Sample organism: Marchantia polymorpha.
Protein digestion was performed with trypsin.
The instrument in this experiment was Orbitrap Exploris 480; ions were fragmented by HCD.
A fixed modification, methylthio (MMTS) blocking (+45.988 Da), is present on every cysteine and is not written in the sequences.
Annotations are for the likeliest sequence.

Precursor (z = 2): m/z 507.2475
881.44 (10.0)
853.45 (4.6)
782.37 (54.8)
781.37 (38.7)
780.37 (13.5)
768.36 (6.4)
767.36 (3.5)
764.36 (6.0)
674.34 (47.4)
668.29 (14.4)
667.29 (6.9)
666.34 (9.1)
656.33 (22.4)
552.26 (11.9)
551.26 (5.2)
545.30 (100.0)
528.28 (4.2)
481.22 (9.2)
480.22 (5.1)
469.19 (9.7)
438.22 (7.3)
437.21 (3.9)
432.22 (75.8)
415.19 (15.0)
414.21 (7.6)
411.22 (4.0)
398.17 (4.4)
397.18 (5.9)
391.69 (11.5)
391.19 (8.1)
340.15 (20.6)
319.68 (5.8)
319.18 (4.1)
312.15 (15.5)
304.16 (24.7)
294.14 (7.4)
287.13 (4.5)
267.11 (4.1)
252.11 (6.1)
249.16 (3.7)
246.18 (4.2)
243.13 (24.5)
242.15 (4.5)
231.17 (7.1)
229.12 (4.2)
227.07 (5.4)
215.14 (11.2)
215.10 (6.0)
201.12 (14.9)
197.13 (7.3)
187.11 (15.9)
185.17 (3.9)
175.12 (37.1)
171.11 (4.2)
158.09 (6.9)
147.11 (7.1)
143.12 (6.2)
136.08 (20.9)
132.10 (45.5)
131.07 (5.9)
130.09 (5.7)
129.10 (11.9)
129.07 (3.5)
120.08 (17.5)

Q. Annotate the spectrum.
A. y1-NH3 158.09 | y1 175.12 | DL-CO internal 201.12 | LE-CO internal 215.14 | b2 227.07 | DL internal 229.12 | IQ internal 242.15 | LE internal 243.13 | y2-NH3 287.13 | y2 304.16 | a3 312.15 | b3 340.15 | y3-H2O 414.21 | y3-NH3 415.19 | y3 432.22 | b4 469.19 | y4-NH3 528.28 | y4 545.30 | y5-H2O 656.33 | y5 674.34

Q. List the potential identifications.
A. (pyro)-QDLEIQER
How sure: 99%
Lower-ranked matches: none close